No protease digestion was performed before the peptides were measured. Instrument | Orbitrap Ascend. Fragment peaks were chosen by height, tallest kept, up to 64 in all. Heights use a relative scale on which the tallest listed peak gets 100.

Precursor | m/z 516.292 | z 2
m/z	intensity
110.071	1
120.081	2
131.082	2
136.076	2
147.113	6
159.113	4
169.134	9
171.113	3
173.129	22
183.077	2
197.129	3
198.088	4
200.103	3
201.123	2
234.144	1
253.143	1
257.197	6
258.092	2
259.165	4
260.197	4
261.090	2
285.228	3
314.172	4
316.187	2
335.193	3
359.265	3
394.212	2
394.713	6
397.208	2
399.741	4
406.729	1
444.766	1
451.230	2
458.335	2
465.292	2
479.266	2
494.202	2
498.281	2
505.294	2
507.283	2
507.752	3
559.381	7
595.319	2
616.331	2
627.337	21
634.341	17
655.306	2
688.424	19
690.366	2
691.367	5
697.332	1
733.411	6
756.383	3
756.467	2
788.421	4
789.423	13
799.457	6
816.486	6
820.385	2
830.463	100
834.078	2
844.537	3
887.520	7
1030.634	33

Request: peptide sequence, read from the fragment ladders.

In neutral form, the 2+ precursor at m/z 516.292 has a mass of 1030.569 Da.

y ladder from the C-terminus, baseline water + proton = 19.018:
y1 147.113: +128.095 = K
y2 260.197: +113.084 = L/I
y3 359.265: +99.068 = V
y4 458.335: +99.070 = V
y5 559.381: +101.046 = T
y6 688.424: +129.043 = E
y7 816.486: +128.062 = Q
y8 887.520: +71.034 = A
MH+ minus the last y ion: 144.06 = a mass that would fit G + S

Sequence with mass gaps: (144.06 Da)AQETVVLK. Each L may be isoleucine.

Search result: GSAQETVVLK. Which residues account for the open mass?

144.06 = GS (calculated 144.053)
Calculated mass 1030.566 Da; observed 1030.569 Da.

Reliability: high, 99%
Annotated peaks:
y1 147.113
y2 260.197
y3 359.265
y4 458.335
y5 559.381
y6 688.424
y7 816.486
y8 887.520
y7-17 799.457
y7-18^2 399.741
y9-17^2 479.266
b3-18 198.088
b7-18 655.306
precursor-18^2 507.283